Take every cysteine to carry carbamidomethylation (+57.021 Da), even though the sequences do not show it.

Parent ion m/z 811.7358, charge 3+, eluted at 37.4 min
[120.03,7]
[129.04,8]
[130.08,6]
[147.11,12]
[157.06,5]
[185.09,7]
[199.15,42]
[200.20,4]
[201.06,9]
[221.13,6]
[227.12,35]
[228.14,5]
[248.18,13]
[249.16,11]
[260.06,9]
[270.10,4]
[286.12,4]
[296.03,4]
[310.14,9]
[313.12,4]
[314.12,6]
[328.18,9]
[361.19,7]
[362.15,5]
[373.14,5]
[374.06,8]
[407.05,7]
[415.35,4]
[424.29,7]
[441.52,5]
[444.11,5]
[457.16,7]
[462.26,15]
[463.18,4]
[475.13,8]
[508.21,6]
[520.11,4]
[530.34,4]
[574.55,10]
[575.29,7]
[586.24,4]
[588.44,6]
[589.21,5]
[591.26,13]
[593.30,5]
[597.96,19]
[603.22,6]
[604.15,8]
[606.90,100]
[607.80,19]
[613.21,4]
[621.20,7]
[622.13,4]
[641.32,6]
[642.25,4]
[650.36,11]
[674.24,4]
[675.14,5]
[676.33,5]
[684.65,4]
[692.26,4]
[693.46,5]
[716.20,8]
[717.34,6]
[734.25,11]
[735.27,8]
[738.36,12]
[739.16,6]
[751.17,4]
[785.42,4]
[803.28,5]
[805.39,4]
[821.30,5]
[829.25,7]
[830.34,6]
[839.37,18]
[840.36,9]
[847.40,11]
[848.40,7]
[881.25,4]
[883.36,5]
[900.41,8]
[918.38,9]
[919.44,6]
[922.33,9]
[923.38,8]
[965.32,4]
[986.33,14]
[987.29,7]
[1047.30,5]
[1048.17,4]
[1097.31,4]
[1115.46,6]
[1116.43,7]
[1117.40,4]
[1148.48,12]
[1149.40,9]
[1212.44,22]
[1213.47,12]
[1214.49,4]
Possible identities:
  LLTFMQLAESSPEM[+15.9949]TFETLTK: 99%
Formula: C108H173N23O36S2; Calculated mass: 2432.1855 Da; Explained intensity: 53%; Cleavages seen: 16 of 20; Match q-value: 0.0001; Organism: Drosophila melanogaster; Neutral mass: 2432.186 Da
Fragment assignments:
  120.03 immonium F
  129.04 y1-H2O
  147.11 y1
  199.15 a2
  227.12 b2
  248.18 y2
  310.14 b3-H2O
  328.18 b3
  361.19 y3
  462.26 y4
  463.18 y4 M+1
  475.13 b4
  591.26 y5
  597.96 y10-H2O++
  606.90 y10++
  650.36 y11++
  734.25 b6
  738.36 y6
  739.16 y6 M+1
  839.37 y7
  840.36 y7 M+1
  847.40 b7
  900.41 b8-H2O
  918.38 b8
  919.44 b8 M+1
  922.33 b16++
  986.33 y8 or b17++
  1115.46 y9
  1212.44 y10
  1213.47 y10 M+1

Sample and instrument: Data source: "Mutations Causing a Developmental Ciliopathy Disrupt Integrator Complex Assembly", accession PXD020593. The study's record names Drosophila melanogaster and Homo sapiens. The sample: strain: S2. Protein cleavage by trypsin. Measurements were performed with Orbitrap Fusion as the instrument. Expect fragment mass errors of up to 0.5 m/z.